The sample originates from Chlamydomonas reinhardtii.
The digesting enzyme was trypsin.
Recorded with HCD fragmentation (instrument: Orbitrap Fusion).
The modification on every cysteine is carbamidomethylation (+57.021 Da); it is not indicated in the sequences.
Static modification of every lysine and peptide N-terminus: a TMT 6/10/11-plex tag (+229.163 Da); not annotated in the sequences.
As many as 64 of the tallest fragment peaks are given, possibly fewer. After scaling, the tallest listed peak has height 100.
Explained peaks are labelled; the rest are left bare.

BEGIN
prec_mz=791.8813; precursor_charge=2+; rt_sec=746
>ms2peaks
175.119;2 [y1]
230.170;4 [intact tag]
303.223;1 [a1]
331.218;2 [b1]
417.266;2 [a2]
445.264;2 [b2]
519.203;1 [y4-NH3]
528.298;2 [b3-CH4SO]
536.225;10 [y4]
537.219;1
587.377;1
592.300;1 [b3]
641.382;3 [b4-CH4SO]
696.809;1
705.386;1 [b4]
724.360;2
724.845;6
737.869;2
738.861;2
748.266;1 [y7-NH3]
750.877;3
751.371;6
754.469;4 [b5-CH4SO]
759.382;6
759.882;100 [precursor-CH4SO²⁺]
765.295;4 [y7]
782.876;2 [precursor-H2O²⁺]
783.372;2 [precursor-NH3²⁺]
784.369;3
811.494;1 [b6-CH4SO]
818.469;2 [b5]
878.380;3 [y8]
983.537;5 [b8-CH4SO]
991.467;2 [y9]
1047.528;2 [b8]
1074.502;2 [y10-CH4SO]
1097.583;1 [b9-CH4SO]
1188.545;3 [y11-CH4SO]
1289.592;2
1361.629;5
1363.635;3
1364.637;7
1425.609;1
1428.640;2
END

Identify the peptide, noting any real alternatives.
- TNM(+15.99)LLGGDNCSR: almost certain

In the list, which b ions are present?
b1, b2, b3, b4, b5 and b8.

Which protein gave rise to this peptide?
ADP-ribosylglycohydrolase (CHLRE_11g477950v5, A0A2K3D8I0), residues 282 to 293.